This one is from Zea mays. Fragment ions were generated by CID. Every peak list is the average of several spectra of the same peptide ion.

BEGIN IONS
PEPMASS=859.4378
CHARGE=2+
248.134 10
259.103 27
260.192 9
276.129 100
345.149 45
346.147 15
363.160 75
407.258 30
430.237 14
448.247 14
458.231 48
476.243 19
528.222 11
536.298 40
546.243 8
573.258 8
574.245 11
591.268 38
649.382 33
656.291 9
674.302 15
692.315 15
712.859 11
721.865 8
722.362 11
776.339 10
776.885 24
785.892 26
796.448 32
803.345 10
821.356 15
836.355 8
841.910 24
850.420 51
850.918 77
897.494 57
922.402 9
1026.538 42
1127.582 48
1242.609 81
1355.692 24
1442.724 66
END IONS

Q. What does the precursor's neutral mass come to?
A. (m/z − 1.00728) × 2 = 1716.861 Da.

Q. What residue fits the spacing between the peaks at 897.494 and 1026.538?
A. Delta = 129.044; match: glutamate (E) (residue mass 129.043).

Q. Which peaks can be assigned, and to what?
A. 260.192 = y2, 407.258 = y3, 536.298 = y4, 649.382 = y5, 796.448 = y6, 897.494 = y7, 1026.538 = y8, 1127.582 = y9, 1242.609 = y10, 1355.692 = y11, 1442.724 = y12, 721.865 = y12++, 785.892 = y13++, 276.129 = b2, 363.160 = b3, 476.243 = b4, 591.268 = b5, 692.315 = b6, 821.356 = b7, 922.402 = b8, 712.859 = y12-H2O++, 776.885 = y13-H2O++, 259.103 = b2-NH3, 345.149 = b3-H2O, 458.231 = b4-H2O, 573.258 = b5-H2O, 574.245 = b5-NH3, 674.302 = b6-H2O, 803.345 = b7-H2O, 248.134 = a2, 448.247 = a4, 850.420 = parent-H2O++, 850.918 = parent-NH3++, 346.147 = b3-H2O 13C, 722.362 = y12++ 13C

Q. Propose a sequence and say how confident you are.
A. FQSIDTETFLEFLK 0.99

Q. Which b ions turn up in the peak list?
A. b2, b3, b4, b5, b6, b7 and b8.

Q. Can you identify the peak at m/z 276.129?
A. Peak m/z 276.129 -> b2: the first 2 residues (FQ), charge 1+.